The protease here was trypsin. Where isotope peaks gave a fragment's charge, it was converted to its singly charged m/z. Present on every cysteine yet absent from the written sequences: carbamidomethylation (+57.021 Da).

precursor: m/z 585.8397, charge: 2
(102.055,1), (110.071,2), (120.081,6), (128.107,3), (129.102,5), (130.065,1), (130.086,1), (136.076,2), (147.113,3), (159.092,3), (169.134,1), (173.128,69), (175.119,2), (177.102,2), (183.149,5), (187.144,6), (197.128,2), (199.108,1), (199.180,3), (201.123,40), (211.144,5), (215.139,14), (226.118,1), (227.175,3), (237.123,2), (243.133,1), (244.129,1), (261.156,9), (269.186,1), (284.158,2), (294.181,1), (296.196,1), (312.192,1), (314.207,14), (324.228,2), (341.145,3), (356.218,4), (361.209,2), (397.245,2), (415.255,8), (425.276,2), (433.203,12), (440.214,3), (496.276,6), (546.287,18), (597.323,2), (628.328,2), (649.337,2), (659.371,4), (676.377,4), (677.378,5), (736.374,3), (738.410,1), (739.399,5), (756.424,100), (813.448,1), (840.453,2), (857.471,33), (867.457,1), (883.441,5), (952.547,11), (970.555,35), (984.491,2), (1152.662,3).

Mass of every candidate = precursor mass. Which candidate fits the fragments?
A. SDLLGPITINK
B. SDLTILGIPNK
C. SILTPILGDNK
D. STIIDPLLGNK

SILTPILGDNK, option C. The matched b and y ions number 2 for A, 2 for B, 11 for C and 4 for D.

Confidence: very strong, 99%
Fragment annotation: 129.102 [y1-H2O]; 130.086 [y1-NH3]; 147.113 [y1]; 173.128 [a2]; 183.149 [int(PI-CO)]; 187.144 [int(LT-CO)]; 197.128 [int(LT-H2O)]; 199.108 [int(TP)]; 199.180 [int(IL-CO)]; 201.123 [b2]; 211.144 [int(PI)]; 215.139 [int(LT)]; 227.175 [int(IL)]; 244.129 [y2-NH3]; 261.156 [y2]; 294.181 [int(LTP-H2O)]; 296.196 [b3-H2O]; 312.192 [int(LTP)]; 314.207 [b3]; 324.228 [int(PIL)]; 397.245 [b4-H2O]; 415.255 [b4]; 425.276 [int(ILTP)]; 433.203 [y4]; 496.276 [int(PILGD)]; 546.287 [y5]; 659.371 [y6]; 738.410 [y7-H2O]; 739.399 [y7-NH3]; 756.424 [y7]; 857.471 [y8]; 952.547 [y9-H2O]; 970.555 [y9]